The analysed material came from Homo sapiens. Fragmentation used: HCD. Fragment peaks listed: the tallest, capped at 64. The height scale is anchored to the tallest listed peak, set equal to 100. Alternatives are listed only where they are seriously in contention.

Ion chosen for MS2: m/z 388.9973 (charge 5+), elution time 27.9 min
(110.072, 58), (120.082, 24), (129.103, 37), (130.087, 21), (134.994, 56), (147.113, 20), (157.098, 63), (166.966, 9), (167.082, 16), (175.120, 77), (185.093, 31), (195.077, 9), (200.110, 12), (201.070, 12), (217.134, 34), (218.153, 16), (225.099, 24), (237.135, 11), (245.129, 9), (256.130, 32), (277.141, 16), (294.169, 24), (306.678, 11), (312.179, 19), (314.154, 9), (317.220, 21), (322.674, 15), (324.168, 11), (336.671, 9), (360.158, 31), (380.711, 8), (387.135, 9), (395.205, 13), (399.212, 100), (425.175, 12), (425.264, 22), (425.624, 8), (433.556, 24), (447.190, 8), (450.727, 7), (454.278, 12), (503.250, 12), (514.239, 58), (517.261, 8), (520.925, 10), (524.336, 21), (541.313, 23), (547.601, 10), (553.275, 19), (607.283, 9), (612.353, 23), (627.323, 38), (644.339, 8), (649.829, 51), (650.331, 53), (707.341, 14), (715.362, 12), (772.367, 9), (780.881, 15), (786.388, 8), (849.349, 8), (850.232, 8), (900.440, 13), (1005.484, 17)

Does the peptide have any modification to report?
Yes, this peptide has deamidation on N6.

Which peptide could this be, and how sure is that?
VPSPFN[+0.9840]HRPGSHLDSHR
Probability correct: 99%
Next best: nothing close

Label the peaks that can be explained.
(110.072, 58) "imm(H)", (120.082, 24) "imm(F)", (129.103, 37) "?", (130.087, 21) "?", (134.994, 56) "?", (147.113, 20) "?", (157.098, 63) "int(PS-CO)", (166.966, 9) "?", (167.082, 16) "int(PS-H2O)", (175.120, 77) "y1", (185.093, 31) "int(PS)", (195.077, 9) "?", (200.110, 12) "y3^2", (201.070, 12) "?", (217.134, 34) "int(PF-CO)", (218.153, 16) "?", (225.099, 24) "int(SH)", (237.135, 11) "?", (245.129, 9) "int(PF)", (256.130, 32) "?", (277.141, 16) "?", (294.169, 24) "y2-H2O", (306.678, 11) "?", (312.179, 19) "y2", (314.154, 9) "?", (317.220, 21) "?", (322.674, 15) "?", (324.168, 11) "?", (336.671, 9) "?", (360.158, 31) "int(PFN[+0.9840])", (380.711, 8) "?", (387.135, 9) "?", (395.205, 13) "int(GSHL)", (399.212, 100) "y3", (425.175, 12) "?", (425.264, 22) "?", (425.624, 8) "?", (433.556, 24) "y11^3", (447.190, 8) "int(SPFN[+0.9840])", (450.727, 7) "?", (454.278, 12) "?", (503.250, 12) "y9^2", (514.239, 58) "y4", (517.261, 8) "b9^2", (520.925, 10) "y13^3", (524.336, 21) "?", (541.313, 23) "?", (547.601, 10) "?", (553.275, 19) "y14^3", (607.283, 9) "int(PGSHLD)", (612.353, 23) "?", (627.323, 38) "y5", (644.339, 8) "?", (649.829, 51) "y11^2", (650.331, 53) "y11^2 isotope", (707.341, 14) "y12^2", (715.362, 12) "?", (772.367, 9) "y13-NH3^2", (780.881, 15) "y13^2", (786.388, 8) "?", (849.349, 8) "?", (850.232, 8) "?", (900.440, 13) "?", (1005.484, 17) "y9"

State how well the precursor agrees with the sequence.
Computed m/z 388.9953, giving +5.1 ppm error.